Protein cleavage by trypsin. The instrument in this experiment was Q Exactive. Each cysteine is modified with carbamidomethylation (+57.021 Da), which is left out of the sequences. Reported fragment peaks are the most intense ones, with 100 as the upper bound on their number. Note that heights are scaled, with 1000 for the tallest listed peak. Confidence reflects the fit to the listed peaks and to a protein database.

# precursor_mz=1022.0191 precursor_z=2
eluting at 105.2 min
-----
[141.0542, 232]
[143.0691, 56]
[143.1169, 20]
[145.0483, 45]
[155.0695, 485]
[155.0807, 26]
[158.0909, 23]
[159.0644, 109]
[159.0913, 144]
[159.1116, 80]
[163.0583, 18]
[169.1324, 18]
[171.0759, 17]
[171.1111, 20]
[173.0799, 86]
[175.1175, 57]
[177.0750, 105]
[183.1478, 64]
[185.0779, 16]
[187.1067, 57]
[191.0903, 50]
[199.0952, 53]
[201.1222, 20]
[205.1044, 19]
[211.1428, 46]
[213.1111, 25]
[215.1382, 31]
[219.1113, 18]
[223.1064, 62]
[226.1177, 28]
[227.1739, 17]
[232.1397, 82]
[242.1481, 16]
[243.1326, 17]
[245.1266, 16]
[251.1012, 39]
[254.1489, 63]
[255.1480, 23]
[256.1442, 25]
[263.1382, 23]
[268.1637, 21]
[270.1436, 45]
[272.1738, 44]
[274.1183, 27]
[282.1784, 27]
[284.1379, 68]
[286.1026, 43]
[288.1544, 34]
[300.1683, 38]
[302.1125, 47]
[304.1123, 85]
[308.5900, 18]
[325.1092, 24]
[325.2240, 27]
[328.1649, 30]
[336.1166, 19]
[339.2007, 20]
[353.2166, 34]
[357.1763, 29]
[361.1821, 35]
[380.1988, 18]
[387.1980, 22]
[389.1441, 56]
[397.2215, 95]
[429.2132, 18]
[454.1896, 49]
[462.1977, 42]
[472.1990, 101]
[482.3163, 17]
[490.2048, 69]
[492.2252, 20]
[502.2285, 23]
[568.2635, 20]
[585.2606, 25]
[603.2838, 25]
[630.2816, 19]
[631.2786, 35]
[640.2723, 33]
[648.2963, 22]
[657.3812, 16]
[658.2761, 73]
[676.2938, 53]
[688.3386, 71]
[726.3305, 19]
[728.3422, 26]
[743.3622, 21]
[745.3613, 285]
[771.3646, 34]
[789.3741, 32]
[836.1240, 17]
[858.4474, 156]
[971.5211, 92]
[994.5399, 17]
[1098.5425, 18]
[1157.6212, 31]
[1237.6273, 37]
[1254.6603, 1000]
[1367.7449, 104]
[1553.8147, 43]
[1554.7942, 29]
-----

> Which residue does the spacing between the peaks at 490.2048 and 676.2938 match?
Spacing 186.0890 -> tryptophan (W), residue mass 186.0793.

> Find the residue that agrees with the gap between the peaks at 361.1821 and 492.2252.
The match is methionine (M): gap 131.0431, residue mass 131.0405.

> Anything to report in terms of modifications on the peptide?
Nope.

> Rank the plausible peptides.
SVTSDWLPWLLGPVMEGR
P(correct): 99%

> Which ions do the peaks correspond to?
143.1169	int(LG-CO)
155.0807	int(GP)
158.0909	y1-NH3
159.0913	imm(W)
159.1116	a2
171.1111	int(LG)
175.1175	y1
183.1478	int(LP-CO)
187.1067	b2
201.1222	int(VT)
211.1428	int(LP)
227.1739	int(LL)
232.1397	y2
254.1489	int(GPV)
256.1442	int(PW-CO)
268.1637	int(LGP)
270.1436	b3-H2O
272.1738	int(WL-CO)
274.1183	int(DW-CO)
284.1379	int(PW)
286.1026	int(TSD-H2O)
288.1544	b3
300.1683	int(WL)
302.1125	int(DW)
304.1123	int(TSD)
328.1649	int(PVM)
357.1763	b4-H2O
361.1821	y3
389.1441	int(SDW)
397.2215	int(WLP)
472.1990	b5-H2O
490.2048	b5
492.2252	y4
502.2285	int(SDWL)
648.2963	a6
658.2761	b6-H2O
676.2938	b6
688.3386	y6
728.3422	y7-NH3
745.3613	y7
771.3646	b7-H2O
789.3741	b7
858.4474	y8
971.5211	y9
1157.6212	y10
1237.6273	y11-NH3
1254.6603	y11
1367.7449	y12
1553.8147	y13

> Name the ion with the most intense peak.
At m/z 1254.6603 the ion is y11, which denotes the last 11 residues (PWLLGPVMEGR), charge 1+.

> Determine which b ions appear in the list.
b2, b3, b5, b6 and b7.